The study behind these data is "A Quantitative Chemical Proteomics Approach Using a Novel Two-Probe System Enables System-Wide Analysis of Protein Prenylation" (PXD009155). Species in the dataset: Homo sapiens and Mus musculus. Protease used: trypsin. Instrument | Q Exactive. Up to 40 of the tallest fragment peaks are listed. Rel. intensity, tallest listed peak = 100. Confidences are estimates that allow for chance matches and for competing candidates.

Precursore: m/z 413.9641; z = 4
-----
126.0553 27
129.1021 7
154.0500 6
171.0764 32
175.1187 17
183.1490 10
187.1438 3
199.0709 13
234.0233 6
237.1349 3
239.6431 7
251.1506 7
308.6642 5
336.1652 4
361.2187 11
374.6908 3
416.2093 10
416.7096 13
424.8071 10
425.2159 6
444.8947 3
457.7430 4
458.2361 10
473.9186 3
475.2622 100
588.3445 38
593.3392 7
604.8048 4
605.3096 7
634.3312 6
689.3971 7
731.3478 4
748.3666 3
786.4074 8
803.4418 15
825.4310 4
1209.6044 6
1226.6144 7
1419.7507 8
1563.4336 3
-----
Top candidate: ESPLHGTQNTINK[Carboxymethyl]R
Probability: 75%
Next best: none of these (confidence 25%)
Observed mass: 1651.827 Da
Ion assignments: {"175.1187": "y(1)", "199.0709": "b(2)-18", "251.1506": "LH internal", "361.2187": "y(2)", "457.7430": "y(7)-17^2", "458.2361": "y(3)-17", "475.2622": "y(3)", "588.3445": "y(4)", "604.8048": "y(10)-18^2", "605.3096": "y(10)-17^2", "634.3312": "PLHGTQ internal", "689.3971": "y(5)", "731.3478": "b(13)-17^2", "786.4074": "y(6)-17", "803.4418": "y(6)", "1209.6044": "y(10)-17", "1226.6144": "y(10)", "1419.7507": "y(12)-17"}